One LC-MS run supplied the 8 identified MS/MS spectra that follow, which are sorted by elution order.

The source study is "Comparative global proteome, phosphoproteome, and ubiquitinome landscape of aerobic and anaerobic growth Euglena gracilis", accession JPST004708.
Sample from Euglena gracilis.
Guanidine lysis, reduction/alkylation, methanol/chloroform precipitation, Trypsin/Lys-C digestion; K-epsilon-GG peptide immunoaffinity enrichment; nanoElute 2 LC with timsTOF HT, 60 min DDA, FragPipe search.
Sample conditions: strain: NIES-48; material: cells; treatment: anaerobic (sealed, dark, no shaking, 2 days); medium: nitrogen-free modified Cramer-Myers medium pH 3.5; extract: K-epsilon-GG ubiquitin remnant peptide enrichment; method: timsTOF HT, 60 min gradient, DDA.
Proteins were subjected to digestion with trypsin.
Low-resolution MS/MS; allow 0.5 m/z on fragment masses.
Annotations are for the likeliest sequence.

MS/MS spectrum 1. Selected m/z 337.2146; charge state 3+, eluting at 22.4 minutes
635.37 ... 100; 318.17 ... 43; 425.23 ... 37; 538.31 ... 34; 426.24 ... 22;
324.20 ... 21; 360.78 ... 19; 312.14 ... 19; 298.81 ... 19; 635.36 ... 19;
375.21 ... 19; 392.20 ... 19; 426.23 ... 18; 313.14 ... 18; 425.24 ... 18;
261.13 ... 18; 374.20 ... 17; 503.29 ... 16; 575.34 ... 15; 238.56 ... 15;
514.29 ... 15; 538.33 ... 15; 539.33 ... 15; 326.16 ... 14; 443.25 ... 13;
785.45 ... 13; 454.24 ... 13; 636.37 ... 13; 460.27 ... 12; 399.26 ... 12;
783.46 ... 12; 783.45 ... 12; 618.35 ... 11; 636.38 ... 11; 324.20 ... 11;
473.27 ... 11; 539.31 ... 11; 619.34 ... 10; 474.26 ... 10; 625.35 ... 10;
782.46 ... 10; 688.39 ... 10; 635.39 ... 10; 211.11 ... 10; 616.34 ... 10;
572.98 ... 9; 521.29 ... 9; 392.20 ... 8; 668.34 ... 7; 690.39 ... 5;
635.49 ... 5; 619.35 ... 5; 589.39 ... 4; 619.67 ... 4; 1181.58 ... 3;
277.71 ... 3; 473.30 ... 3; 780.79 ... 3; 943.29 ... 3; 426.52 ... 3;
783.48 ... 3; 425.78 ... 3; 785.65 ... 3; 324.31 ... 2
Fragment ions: 211.11 b2-17, 312.14 y2, 318.17 y5^2, 375.21 b3, 392.20 y6^2, 425.23 y3, 454.24 b4-18, 521.29 y4-17, 538.31 y4, 618.35 y5-17, 635.37 y5, 782.46 y6
Top candidate: VKFPLLHR, very high

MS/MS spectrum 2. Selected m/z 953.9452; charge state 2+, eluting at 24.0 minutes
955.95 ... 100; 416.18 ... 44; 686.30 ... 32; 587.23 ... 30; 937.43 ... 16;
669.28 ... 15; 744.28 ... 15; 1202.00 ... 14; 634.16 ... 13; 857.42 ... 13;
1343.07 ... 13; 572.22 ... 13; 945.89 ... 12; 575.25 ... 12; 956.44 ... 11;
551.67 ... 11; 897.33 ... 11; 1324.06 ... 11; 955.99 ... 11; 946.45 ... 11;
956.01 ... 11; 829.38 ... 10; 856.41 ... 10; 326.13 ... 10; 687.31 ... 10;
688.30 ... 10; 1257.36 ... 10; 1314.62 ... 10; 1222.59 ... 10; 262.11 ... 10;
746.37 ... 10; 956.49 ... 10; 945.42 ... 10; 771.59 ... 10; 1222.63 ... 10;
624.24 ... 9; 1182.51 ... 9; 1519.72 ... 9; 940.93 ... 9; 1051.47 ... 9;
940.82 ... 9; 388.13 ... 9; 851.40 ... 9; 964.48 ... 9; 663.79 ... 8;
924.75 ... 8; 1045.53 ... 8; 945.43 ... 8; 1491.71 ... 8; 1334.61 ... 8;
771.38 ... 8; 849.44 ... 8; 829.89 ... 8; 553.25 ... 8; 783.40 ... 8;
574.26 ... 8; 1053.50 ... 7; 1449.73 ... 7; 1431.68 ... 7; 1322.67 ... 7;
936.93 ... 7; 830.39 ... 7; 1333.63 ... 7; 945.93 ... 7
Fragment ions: 262.11 y2, 388.13 b3, 416.18 y4, 574.26 y6, 587.23 b5, 669.28 b6-17, 686.30 b6, 687.31 b6 iso1, 746.37 b15^2, 849.44 y9, 856.41 b8, 1051.47 y11, 1333.63 b13, 1431.68 y15-17, 1491.71 b15, 1519.72 y16
Top candidate: YSHAQVGIDSFGASAPGDK, very high

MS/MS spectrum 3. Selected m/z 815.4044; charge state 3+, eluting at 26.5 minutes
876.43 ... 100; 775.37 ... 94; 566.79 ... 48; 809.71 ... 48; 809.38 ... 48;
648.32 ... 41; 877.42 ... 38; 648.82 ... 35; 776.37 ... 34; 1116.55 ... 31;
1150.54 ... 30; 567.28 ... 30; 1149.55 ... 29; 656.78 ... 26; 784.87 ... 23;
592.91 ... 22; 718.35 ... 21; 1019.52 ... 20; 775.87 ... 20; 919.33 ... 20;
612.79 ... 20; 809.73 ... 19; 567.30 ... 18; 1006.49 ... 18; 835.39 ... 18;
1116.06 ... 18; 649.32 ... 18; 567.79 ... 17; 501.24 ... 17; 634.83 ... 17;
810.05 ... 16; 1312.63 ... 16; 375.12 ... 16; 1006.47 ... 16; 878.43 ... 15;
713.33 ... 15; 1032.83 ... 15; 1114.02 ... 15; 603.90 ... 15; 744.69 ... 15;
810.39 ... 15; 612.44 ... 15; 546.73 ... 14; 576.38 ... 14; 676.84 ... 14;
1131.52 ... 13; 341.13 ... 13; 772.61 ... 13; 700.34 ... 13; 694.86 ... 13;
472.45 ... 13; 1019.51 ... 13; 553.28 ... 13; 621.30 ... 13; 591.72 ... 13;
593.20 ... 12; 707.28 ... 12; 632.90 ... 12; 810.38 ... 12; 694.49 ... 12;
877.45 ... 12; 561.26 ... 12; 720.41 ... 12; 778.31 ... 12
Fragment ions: 546.73 y11^2, 566.79 b12^2, 648.32 b13^2, 656.78 y13^2, 676.84 b14^2, 700.34 y7-18, 713.33 y14^2, 718.35 y7, 720.41 b15^2, 744.69 y22^3, 775.37 y8, 775.87 b16-18^2, 784.87 b16^2, 809.71 precursor-18^3, 835.39 b17^2, 876.43 y9, 877.42 y9 iso1, 1019.52 b11, 1114.02 b23^2, 1116.55 y22^2, 1131.52 y12-18, 1149.55 y12 or b24^2, 1312.63 y13
Top candidate: AAAPSGNHVTILYGSETGNSEGLAK, high

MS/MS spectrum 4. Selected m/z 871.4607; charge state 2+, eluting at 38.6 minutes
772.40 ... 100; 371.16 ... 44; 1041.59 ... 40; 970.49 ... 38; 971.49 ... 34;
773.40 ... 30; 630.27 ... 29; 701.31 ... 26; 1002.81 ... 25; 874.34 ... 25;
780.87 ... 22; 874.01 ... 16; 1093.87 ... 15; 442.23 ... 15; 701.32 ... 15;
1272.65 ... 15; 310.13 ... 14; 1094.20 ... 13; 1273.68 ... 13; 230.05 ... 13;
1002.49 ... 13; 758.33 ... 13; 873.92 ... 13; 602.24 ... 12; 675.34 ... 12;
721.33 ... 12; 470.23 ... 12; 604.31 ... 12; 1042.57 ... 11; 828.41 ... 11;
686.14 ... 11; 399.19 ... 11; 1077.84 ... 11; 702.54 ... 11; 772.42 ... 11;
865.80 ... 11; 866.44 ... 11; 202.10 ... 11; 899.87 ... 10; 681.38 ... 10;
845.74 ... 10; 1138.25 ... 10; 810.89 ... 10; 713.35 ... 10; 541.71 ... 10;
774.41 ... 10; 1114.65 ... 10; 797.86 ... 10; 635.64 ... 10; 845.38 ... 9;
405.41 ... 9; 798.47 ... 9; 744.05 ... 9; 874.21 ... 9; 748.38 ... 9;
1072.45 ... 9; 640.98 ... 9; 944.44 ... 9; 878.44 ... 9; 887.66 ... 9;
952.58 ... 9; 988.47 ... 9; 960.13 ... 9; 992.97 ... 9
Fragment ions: 371.16 b4, 442.23 a5, 470.23 b5, 602.24 a6, 604.31 y6, 630.27 b6, 675.34 y7, 701.31 b7, 758.33 b8, 772.40 y8, 970.49 b10, 1041.59 y11, 1042.57 y11 iso1, 1272.65 y13, 1273.68 y13 iso1
Top candidate: VAAEVC(+57.02)AGLVPAASDLAK, high

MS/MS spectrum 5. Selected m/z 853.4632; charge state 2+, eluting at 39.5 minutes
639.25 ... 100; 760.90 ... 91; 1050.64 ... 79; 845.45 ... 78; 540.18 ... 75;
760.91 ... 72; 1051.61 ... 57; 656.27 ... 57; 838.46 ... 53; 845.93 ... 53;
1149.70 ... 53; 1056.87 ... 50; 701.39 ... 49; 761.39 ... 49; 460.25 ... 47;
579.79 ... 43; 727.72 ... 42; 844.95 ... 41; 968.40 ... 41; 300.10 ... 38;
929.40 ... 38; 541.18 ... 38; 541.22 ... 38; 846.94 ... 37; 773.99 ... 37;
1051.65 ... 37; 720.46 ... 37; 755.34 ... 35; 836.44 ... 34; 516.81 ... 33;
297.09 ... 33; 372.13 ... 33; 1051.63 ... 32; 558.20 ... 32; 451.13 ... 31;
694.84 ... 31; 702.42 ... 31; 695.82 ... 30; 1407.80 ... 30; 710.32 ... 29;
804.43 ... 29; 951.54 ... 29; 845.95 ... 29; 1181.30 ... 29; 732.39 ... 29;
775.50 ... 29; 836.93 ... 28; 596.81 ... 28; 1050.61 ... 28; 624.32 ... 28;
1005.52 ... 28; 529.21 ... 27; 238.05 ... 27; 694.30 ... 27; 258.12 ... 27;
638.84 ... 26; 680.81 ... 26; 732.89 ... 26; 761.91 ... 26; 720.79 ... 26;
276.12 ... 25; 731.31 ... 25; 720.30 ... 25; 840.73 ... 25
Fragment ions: 258.12 y2-18, 276.12 y2, 300.10 b4, 460.25 y4, 529.21 a7, 540.18 b7-17, 639.25 b8-17 or y12^2, 656.27 b8, 701.39 y6, 732.39 y14^2, 755.34 b9, 760.90 y15^2, 838.46 y7, 951.54 y8, 1005.52 b11, 1050.64 y9, 1051.61 y9 iso1, 1149.70 y10
Top candidate: NAGGEGAVVIHQLLAEK, very high

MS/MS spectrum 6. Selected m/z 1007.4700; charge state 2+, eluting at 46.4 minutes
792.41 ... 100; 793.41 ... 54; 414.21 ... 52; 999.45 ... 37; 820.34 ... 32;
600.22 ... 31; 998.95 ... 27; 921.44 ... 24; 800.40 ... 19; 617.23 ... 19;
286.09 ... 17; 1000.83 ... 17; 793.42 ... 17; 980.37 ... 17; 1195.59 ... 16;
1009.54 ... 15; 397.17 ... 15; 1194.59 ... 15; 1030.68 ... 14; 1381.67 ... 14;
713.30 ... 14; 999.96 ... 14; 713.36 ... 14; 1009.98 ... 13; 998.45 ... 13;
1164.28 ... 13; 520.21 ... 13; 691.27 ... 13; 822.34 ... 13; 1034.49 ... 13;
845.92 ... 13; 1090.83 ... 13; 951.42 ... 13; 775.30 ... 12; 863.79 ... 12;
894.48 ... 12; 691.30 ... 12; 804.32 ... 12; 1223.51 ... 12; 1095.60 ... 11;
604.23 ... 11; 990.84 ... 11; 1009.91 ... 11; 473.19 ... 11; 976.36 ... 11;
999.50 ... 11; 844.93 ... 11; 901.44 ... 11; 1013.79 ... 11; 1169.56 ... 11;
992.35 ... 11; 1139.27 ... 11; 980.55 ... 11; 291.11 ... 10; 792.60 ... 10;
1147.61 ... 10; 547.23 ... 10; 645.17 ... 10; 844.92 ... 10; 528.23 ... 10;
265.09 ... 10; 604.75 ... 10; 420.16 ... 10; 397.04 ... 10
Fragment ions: 265.09 a2, 520.21 b4, 617.23 b5-17, 792.41 y7, 820.34 b6, 921.44 y8, 980.37 b7, 998.45 precursor-18^2, 999.45 precursor-17^2, 1034.49 y9, 1194.59 y10
Top candidate: YEINNWC(+57.02)LEPSSFQVK, high

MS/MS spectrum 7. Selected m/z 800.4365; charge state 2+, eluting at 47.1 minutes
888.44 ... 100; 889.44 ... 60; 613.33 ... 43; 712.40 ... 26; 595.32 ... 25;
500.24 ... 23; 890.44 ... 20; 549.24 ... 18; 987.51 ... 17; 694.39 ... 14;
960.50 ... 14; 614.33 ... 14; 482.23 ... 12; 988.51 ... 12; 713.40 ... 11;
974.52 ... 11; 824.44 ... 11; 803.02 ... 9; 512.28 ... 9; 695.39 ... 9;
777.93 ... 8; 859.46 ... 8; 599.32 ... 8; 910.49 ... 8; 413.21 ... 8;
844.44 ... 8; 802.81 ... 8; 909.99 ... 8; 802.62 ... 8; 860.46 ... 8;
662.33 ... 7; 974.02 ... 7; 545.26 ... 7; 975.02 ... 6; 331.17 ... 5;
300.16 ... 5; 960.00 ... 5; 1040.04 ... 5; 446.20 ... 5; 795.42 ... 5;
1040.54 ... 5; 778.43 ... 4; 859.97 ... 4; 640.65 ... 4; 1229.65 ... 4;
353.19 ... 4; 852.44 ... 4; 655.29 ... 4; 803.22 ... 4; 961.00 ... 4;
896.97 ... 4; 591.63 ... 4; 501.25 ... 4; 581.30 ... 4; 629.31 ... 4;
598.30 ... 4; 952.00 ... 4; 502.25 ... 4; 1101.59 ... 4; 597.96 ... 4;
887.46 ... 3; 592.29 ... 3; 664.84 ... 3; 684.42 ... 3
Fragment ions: 300.16 b3, 353.19 b4-18, 482.23 b5-18, 500.24 b5, 501.25 b5 iso1, 549.24 y5, 595.32 b6-18, 613.33 b6, 614.33 b6 iso1, 662.33 y6, 684.42 a7, 694.39 b7-18, 712.40 b7, 713.40 b7 iso1, 888.44 y8, 889.44 y8 iso1, 910.49 a9, 987.51 y9, 988.51 y9 iso1, 1229.65 y11
Top candidate: SIVAELVPELPAM(+15.99)SK, very high

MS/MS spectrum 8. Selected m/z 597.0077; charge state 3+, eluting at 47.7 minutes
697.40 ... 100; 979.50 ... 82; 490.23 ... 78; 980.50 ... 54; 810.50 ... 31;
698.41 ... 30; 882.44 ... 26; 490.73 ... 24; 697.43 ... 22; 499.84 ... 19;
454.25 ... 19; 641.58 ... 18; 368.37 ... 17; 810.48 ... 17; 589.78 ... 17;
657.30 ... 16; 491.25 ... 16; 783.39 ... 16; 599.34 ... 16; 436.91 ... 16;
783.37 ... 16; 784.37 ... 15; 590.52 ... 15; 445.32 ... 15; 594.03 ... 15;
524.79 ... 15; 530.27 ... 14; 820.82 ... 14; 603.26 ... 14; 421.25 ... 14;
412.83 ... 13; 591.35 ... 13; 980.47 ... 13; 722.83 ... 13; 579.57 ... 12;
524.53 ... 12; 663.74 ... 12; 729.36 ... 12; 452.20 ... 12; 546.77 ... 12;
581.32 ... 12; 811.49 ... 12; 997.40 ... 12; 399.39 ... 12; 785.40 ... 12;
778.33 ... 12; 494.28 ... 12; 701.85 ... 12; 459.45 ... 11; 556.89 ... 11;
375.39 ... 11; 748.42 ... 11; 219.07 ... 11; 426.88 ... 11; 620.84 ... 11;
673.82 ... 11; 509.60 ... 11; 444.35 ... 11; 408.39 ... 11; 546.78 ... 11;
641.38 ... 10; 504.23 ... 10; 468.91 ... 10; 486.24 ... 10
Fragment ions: 454.25 b9^2, 490.23 y9^2, 504.23 y5-17 or b10^2, 546.77 y10^2, 581.32 b6-17, 697.40 b7, 783.39 y7, 810.50 b8, 811.49 b8 iso1, 882.44 y8, 979.50 y9, 980.47 y9 iso1
Top candidate: AKGVEIVLPVDFVTSSK, high